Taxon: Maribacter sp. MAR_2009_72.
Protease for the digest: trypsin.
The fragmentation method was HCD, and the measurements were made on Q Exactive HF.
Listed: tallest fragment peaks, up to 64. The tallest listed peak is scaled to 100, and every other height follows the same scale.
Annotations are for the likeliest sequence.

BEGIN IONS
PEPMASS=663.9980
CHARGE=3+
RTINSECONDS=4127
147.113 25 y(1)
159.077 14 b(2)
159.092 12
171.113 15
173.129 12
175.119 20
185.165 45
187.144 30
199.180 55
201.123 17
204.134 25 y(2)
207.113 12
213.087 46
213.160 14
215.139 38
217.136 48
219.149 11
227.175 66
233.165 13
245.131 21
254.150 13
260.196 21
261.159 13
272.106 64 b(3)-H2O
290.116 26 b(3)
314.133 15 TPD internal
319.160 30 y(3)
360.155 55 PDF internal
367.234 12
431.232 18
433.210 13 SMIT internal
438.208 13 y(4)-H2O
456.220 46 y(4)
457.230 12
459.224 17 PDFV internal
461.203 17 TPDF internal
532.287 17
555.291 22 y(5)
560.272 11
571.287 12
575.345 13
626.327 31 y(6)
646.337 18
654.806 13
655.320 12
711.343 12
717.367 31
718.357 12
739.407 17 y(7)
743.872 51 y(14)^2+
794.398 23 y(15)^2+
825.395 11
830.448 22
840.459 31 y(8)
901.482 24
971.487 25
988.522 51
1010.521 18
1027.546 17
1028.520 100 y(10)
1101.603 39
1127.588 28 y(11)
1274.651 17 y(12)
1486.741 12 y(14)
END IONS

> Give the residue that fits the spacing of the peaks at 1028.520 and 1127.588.
The gap comes to 99.068. The residue that fits is valine (V), residue mass 99.068.

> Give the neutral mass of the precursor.
Mass (neutral) 1988.972 Da, computed as (m/z − 1.00728) × 3.

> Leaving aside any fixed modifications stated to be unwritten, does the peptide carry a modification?
Yes, this peptide has deamidation on N17.

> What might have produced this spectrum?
{"ASMITPDFVGMTIAVHN[Deamidated]GK": 0.99}

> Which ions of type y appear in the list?
y1, y2, y3, y4, y5, y6, y7, y8, y10, y11, y12, y14 and y15.